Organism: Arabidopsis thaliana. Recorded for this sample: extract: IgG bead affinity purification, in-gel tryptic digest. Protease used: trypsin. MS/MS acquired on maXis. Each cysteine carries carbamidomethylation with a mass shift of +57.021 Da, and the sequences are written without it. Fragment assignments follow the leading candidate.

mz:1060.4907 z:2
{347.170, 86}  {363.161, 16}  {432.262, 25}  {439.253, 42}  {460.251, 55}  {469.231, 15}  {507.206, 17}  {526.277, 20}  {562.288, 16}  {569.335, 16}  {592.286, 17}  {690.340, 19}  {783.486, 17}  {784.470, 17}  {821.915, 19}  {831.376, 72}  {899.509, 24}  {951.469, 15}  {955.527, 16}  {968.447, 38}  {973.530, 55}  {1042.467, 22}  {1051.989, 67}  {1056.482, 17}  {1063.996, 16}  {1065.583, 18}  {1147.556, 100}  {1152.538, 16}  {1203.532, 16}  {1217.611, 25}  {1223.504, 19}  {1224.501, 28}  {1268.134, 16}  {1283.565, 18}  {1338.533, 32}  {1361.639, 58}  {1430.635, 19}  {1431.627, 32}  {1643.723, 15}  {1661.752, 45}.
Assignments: 526.277 = y4; 968.447 = y8; 1283.565 = y11; 1430.635 = y12; 363.161 = b3; 690.340 = b6; 951.469 = b8; 1152.538 = b10; 1051.989 = precursor-NH3^2; 1431.627 = y12 iso1
Candidates, best first: {"SQFLDVFNNSPDETGFFR": "90%"}
Mods: none; Molecular formula: C96H134N24O31; Precursor error: +1.0 ppm; Explained intensity: 22%; Backbone bonds with an ion: 6 of 17; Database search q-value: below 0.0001; Neutral mass: 2118.967 Da; Residues whose order the peaks leave open: S1-F3, L4-V6, N9-S10, P11-T14, G15-R18